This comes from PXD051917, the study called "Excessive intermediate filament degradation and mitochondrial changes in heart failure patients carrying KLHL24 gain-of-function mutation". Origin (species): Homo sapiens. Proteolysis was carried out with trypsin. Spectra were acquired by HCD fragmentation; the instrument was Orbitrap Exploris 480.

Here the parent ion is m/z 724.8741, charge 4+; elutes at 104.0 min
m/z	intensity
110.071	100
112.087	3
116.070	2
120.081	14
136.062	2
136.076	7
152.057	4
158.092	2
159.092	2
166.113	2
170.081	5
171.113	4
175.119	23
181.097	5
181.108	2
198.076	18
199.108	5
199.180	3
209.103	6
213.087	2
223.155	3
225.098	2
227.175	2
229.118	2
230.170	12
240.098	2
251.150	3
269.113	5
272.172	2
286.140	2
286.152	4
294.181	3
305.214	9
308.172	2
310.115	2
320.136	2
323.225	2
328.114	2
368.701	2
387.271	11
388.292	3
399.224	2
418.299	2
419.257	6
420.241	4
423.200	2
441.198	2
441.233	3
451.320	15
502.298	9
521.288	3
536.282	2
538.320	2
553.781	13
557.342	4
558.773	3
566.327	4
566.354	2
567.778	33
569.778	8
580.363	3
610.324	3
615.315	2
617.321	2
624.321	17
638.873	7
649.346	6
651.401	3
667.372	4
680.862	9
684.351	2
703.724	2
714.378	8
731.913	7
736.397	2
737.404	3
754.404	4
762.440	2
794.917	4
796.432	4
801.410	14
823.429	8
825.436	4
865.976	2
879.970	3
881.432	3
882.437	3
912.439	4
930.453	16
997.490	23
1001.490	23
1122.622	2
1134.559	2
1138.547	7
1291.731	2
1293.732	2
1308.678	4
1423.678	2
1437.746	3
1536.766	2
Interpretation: [+304.2071]-NFTSAGDHIIIDGLHAESPDDLVR, 0.99
Mods: a TMTpro tag on the N-terminus; Elemental formula: C120[13C]7H199N33[15N]2O42; Monoisotopic mass: 2895.4687 Da; Bonds covered: 21 of 23
Peaks accounted for:
m/z 110.071: immonium H
m/z 112.087: immonium R-NH3
m/z 120.081: immonium F
m/z 158.092: y1-NH3
m/z 171.113: int(GL)
m/z 175.119: y1
m/z 181.108: int(HA-CO)
m/z 199.180: int(II-CO)
m/z 209.103: int(HA)
m/z 213.087: int(PD)
m/z 223.155: int(HI-CO)
m/z 227.175: int(II)
m/z 229.118: int(ID)
m/z 251.150: int(HI)
m/z 286.140: int(IDG)
m/z 305.214: intact tag
m/z 308.172: int(GLH)
m/z 310.115: int(GDH)
m/z 328.114: int(PDD)
m/z 387.271: y3
m/z 399.224: int(IIDG)
m/z 419.257: b1
m/z 423.200: int(GDHI)
m/z 441.198: int(PDDL)
m/z 502.298: y4
m/z 558.773: b8-H2O 2+
m/z 566.327: b2
m/z 567.778: b8 2+
m/z 569.778: y10 2+
m/z 615.315: b9-H2O 2+
m/z 617.321: y5
m/z 624.321: b9 2+
m/z 667.372: b3
m/z 680.862: b10 2+
m/z 714.378: y6
m/z 736.397: b4-H2O
m/z 737.404: b11 2+
m/z 754.404: b4
m/z 794.917: b12 2+
m/z 801.410: y7
m/z 823.429: b13 2+
m/z 825.436: b5
m/z 879.970: b14 2+
m/z 912.439: y8-H2O
m/z 930.453: y8
m/z 997.490: b7
m/z 1001.490: y9
m/z 1134.559: b8
m/z 1138.547: y10
m/z 1423.678: y13
m/z 1536.766: y14